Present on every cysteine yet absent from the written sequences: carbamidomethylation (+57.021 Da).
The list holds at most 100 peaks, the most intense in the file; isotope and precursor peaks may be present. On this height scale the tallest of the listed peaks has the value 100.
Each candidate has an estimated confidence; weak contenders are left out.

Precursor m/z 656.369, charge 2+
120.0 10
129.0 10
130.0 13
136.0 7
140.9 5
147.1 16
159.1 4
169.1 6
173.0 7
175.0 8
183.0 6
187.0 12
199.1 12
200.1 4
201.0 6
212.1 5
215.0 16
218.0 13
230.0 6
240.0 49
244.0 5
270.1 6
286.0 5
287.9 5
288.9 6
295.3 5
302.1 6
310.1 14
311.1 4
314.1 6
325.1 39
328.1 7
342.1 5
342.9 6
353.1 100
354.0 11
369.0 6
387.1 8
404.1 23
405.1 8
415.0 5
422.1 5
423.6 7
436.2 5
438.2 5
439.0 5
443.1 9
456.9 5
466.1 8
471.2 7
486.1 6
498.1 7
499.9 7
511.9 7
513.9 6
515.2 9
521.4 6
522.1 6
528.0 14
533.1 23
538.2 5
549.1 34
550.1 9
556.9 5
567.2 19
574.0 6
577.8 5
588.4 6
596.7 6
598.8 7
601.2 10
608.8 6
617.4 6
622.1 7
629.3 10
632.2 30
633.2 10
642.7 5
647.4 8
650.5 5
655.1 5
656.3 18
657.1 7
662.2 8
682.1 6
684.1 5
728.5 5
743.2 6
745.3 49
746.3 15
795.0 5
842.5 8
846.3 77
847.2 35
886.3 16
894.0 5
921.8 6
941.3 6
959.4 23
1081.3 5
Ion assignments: 129.0 is y1-18, 130.0 is y1-17, 147.1 is y1, 159.1 is W immonium, 201.0 is y2-17, 218.0 is y2, 240.0 is b2, 325.1 is a3, 353.1 is b3, 354.0 is b3 M+1, 387.1 is y3-17, 404.1 is y3, 405.1 is y3 M+1, 438.2 is a4, 466.1 is b4, 515.2 is y4-18, 533.1 is y4, 549.1 is b5-18, 567.2 is b5, 601.2 is y10^2, 632.2 is y5, 633.2 is y5 M+1, 647.4 is precursor-18^2, 662.2 is b6-18, 745.3 is y6, 746.3 is y6 M+1, 846.3 is y7, 847.2 is y7 M+1, 959.4 is y8
Assignment: [Gln->pyro-Glu]-QQLLTLVEWAK (0.99)
Mods: cyclisation to pyroglutamate on the N-terminus
Elemental formula: C62H98N14O17
Share of listed intensity explained: 58%
Species: Drosophila melanogaster
Neutral mass: 1310.723 Da
Order taken from the database: none

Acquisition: Species listed for the study: Drosophila melanogaster and Homo sapiens. Sample conditions: strain: S2. Digestion was done with trypsin. Note that the instrument was Orbitrap Fusion. Expect fragment mass errors of up to 0.5 m/z.